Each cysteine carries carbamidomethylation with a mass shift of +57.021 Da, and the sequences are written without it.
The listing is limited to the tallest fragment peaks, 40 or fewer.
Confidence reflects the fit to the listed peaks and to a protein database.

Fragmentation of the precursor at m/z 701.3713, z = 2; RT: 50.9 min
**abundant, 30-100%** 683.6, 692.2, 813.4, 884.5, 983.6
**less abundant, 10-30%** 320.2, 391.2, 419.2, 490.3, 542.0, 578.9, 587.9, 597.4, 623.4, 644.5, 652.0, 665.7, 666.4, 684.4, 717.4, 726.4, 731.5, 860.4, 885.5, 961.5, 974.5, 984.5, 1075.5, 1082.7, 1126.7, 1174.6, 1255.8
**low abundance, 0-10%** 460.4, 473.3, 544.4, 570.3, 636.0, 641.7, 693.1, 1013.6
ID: VGYVVASEHAIEK, 0.99
Mods: none; Elemental formula: C63H100N16O20; Calculated mass: 1400.7300 Da; Explained intensity: 63%; Bond coverage: 12 of 12; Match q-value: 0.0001; Taxon: Staphylococcus aureus
Peak identities: 460.4 y4, 597.4 y5, 726.4 y6, 813.4 y7, 884.5 y8, 983.6 y9, 1082.7 y10, 542.0 y10^2, 623.4 y11^2, 652.0 y12^2, 320.2 b3, 419.2 b4, 1013.6 b10, 1126.7 b11, 1255.8 b12, 490.3 a5, 692.2 precursor-18^2, 885.5 y8+i, 984.5 y9+i

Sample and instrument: The sample is from Staphylococcus aureus subsp. aureus str. Newman. Cleavage enzyme: trypsin. The experiment used CID for fragmentation. Expect fragment mass errors of up to 0.5 m/z.